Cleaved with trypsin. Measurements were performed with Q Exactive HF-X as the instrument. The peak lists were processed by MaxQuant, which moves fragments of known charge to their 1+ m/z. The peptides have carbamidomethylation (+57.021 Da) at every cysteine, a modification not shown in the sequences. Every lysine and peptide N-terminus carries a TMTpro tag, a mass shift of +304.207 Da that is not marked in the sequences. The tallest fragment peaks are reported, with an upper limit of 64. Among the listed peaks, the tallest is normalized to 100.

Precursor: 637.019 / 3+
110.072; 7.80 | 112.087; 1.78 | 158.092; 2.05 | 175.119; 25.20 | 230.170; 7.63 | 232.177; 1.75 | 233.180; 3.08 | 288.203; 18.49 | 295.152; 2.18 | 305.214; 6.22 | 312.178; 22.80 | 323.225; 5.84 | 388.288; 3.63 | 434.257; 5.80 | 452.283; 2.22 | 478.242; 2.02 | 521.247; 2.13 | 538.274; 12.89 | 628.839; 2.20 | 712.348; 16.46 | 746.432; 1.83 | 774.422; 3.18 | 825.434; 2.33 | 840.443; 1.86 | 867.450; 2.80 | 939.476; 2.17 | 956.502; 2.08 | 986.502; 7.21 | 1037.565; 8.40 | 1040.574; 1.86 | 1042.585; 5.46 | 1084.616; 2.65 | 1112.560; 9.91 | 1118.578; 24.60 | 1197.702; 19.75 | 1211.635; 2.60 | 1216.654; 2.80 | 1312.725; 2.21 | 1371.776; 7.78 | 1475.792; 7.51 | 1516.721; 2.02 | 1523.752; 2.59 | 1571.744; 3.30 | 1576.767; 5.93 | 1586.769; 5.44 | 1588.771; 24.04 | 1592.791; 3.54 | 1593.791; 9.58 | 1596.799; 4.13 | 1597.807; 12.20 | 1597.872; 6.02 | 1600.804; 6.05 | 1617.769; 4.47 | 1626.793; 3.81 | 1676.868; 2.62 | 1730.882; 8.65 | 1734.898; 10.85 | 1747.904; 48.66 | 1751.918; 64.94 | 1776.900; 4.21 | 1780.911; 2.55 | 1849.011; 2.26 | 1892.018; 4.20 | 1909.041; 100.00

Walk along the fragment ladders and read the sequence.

The precursor ion at m/z 637.019 carries charge 3+, so its neutral mass is 1908.035 Da.

Reading from the C-terminal end, the y series starts at water plus a proton (19.018):
y1 175.119: +156.101 = R
y2 312.178: +137.059 = H
y4 538.274: +226.096 = a gap that fits E + P (order open)
y6 1084.616: +546.342 = a gap that fits K(+304.21) + N (order open)
y7 1197.702: +113.086 = L/I
y8 1312.725: +115.023 = D
y9 1475.792: +163.067 = Y
The last y ion falls 433.25 short of MH+, which corresponds to E with the terminal +304.21

Stepping through the b ions from the N-terminus, beginning from a proton (1.007):
b1 434.257: +433.250 = E with the terminal +304.21
b3 712.348: +278.091 = a gap that fits D + Y, or F + M, or M + M(+15.99) (order open)
b4 825.434: +113.086 = L/I
b5 939.476: +114.042 = N
b6 1371.776: +432.300 = K(+304.21)
b8 1597.872: +226.096 = a gap that fits E + P (order open)
Last b -> MH+ - H2O (whole peptide): 293.16 = a gap that fits H + R (order open)

Reading, N- to C-terminus: EYDLNK{226.096}HR (unresolved stretches are given as masses). Read L as L or I.

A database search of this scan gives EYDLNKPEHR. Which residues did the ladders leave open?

226.096 Da is PE, whose residues add up to 226.095.
Its calculated mass is 1908.035 Da, and the precursor gives 1908.035.

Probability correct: 99%
Peak assignments: 175.119 (y1) | 312.178 (y2) | 538.274 (y4) | 1084.616 (y6) | 1197.702 (y7) | 1312.725 (y8) | 1475.792 (y9) | 434.257 (b1) | 712.348 (b3) | 825.434 (b4) | 939.476 (b5) | 1371.776 (b6) | 1597.872 (b8) | 158.092 (y1-NH3) | 295.152 (y2-NH3) | 521.247 (y4-NH3) | 1909.041 (precursor) | 110.072 (Imm-H) | 112.087 (Imm-R-NH3) | 305.214 (cleaved tag)